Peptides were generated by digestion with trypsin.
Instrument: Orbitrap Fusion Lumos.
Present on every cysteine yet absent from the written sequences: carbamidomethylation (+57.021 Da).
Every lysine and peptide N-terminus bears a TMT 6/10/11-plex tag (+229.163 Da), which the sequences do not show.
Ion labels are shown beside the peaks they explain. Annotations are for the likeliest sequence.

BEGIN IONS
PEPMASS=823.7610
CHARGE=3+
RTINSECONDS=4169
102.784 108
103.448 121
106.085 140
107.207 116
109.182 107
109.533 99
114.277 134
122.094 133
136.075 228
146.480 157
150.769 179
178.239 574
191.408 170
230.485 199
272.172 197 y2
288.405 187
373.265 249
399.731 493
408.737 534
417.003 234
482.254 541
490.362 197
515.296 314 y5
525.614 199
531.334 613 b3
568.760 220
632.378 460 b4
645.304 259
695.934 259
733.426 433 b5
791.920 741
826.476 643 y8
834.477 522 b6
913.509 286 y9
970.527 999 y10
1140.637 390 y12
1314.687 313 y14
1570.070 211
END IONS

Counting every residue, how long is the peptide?
Residue count: 23.

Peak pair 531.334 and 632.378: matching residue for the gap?
The gap equals 101.044 and corresponds to threonine (T), which has a residue mass of 101.048.

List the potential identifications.
TTVTTTM(+15.99)SSSSGLGSPTIVGSPR
Confidence: 0.99

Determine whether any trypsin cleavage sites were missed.
It has none.

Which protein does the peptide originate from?
MARVEL domain-containing protein (MYADM, A0ABI7YKD4), residues 8 to 30.

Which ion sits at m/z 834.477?
That peak, m/z 834.477, is b6: the first 6 residues (TTVTTT), charge 1+.

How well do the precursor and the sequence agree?
Calculated m/z 823.7617 implies an error of -0.8 ppm.